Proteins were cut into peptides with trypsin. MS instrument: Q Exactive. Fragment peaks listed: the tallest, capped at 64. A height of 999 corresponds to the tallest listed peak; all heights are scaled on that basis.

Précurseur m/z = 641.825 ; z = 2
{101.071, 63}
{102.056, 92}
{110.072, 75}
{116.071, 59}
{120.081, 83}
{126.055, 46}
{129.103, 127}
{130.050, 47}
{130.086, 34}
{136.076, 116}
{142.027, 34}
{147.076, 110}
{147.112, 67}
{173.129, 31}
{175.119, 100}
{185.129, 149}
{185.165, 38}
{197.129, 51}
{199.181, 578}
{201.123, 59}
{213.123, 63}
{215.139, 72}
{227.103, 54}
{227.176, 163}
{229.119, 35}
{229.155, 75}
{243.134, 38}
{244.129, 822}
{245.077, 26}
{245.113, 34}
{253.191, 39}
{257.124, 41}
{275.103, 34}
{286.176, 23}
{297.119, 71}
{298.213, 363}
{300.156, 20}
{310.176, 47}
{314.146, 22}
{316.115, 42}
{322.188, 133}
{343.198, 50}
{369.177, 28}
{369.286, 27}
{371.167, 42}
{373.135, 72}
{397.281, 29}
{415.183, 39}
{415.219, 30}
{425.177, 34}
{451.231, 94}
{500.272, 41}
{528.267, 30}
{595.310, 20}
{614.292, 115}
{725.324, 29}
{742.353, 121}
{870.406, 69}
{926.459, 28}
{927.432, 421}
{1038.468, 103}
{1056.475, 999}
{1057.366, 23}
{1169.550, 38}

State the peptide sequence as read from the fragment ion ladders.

The precursor is at m/z 641.825, its charge is 2+, and its neutral mass is 1281.635 Da.

Here is the y series, read from the C-terminus and starting from water plus a proton (19.018):
y1 175.119: +156.101 = R
y2 322.188: +147.069 = F
y3 451.231: +129.043 = E
y4 614.292: +163.061 = Y
y5 742.353: +128.061 = Q
y6 870.406: +128.053 = Q
y7 927.432: +57.026 = G
y8 1056.475: +129.043 = E
y9 1169.550: +113.075 = L/I
How far from the last y ion to MH+? 113.09 = L/I

The peptide that matches is LIEGQQYEFR, with a calculated mass of 1281.635 Da. Note that the steps do not separate L from I.

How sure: near certain, 99%
Annotated peaks: {"imm. Q": 101.07, "imm. E": 102.06, "imm. F": 120.08, "imm. Y": 136.08, "y1": 175.12, "a2": 199.18, "int IE-CO": 215.14, "b2": 227.18, "int IE": 243.13, "int QQ": 257.12, "int IEG": 300.16, "int GQQ": 314.15, "y2": 322.19, "y3": 451.23, "y4": 614.29, "y5-NH3": 725.32, "y5": 742.35, "y6": 870.41, "y7": 927.43, "y8-H2O": 1038.47, "y8": 1056.48, "y9": 1169.55}